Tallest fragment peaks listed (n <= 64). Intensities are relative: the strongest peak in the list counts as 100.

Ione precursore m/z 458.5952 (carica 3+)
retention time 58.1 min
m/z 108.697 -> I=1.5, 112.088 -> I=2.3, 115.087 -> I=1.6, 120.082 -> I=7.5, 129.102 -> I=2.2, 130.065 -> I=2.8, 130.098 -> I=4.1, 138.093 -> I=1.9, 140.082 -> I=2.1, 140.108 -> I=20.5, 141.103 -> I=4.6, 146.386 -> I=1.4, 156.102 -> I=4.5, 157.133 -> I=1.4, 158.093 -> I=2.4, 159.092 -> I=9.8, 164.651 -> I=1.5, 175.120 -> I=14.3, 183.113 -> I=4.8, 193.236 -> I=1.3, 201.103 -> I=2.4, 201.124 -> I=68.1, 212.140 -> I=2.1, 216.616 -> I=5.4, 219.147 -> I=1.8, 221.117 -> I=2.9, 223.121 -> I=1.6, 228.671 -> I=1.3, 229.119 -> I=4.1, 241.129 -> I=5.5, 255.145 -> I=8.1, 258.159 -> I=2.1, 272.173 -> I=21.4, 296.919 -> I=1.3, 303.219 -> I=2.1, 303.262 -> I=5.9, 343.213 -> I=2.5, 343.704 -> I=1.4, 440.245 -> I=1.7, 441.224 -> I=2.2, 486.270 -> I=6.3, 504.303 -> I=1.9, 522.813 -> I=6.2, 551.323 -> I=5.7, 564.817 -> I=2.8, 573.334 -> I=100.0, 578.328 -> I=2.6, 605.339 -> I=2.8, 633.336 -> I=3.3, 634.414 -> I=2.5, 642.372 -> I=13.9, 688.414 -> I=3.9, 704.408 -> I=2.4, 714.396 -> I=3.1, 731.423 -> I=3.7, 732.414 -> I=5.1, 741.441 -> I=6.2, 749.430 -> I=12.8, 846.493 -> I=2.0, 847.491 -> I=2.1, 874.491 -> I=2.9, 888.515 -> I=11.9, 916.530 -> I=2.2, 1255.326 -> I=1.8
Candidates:
* DLTRFVK[Propionyl]WPR	probable
PTMs: propionylation on K7; Cleavages seen: 8 of 9; Source protein: Large ribosomal subunit protein eL8 (RPL7A, P62424); Residues: 50-59; Taxon: Homo sapiens; Neutral mass: 1372.764 Da; Residues whose order the peaks leave open: D1-L2
Assigned peaks: 175.120 y1+ | 272.173 y2+ | 642.372 y4+ | 741.441 y5+ | 888.515 y6+ | 522.813 y7++ | 573.334 y8++ | 229.119 b2+ | 486.270 b4+ | 633.336 b5+ | 732.414 b6+ | 916.530 b7+ | 158.093 y1-NH3+ | 255.145 y2-NH3+ | 440.245 y3-H2O+ | 441.224 y3-NH3+ | 221.117 y3-NH3++ | 564.817 y8-NH3++ | 714.396 b6-H2O+ | 201.124 a2+ | 704.408 a6+ | 258.159 int TR | 112.088 imm. R-NH3 | 120.082 imm. F | 159.092 imm. W

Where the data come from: Sampled organism(s): Homo sapiens. Digestion of the proteins employed trypsin. The measurements used Q Exactive HF as the mass spectrometer and HCD for fragmentation.